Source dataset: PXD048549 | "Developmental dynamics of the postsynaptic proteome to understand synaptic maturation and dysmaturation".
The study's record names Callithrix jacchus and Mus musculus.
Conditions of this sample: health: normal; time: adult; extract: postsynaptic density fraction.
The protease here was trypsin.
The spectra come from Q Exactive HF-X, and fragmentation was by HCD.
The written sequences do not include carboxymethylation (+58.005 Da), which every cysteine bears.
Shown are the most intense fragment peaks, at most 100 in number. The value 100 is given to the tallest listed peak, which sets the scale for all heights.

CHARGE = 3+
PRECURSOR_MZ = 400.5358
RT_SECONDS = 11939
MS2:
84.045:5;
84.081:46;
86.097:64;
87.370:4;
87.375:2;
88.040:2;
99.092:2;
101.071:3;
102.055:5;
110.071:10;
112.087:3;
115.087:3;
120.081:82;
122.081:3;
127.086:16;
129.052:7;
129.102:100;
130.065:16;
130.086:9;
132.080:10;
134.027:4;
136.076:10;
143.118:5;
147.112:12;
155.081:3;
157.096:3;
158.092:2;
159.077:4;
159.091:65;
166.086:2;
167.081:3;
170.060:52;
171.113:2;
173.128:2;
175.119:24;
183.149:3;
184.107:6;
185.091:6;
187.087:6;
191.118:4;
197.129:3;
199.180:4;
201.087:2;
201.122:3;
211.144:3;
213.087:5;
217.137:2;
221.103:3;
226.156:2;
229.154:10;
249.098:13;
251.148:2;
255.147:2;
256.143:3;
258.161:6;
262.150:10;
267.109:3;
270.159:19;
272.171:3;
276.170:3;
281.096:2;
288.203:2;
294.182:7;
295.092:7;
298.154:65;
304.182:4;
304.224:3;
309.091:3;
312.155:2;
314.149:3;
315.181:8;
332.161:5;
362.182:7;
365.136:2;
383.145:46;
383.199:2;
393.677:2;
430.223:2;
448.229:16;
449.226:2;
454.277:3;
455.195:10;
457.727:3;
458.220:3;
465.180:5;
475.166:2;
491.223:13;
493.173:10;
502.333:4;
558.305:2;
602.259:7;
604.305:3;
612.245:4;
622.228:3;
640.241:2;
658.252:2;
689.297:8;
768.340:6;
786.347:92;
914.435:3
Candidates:
#1 VWKPSFCFK - 98%
PTMs: only the fixed ones
Calculated monoisotopic mass: 1198.5845 Da
Precursor mass error: +0.9 ppm
Backbone bonds with an ion: 7 of 8
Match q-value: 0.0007
Source protein: Synaptopodin (Synpo, Q8CC35)
Termini: one end was not made by the enzyme
Order not fixed by the main ion series: V1-W2
Annotated peaks: imm K-NH3 at 84.081, imm F at 120.081, y1-H2O at 129.102, y1-NH3 at 130.086, y1 at 147.112, imm W at 159.091, a2 at 258.161, y2-H2O at 276.170, y2 at 294.182, int PSF-H2O at 314.149, int PSF at 332.161, y6²⁺ at 393.677, y3 at 455.195, y7²⁺ at 457.727, int PSFC at 493.173, y4 at 602.259, int PSFCF at 640.241, y5 at 689.297, y6-H2O at 768.340, y6 at 786.347, y7 at 914.435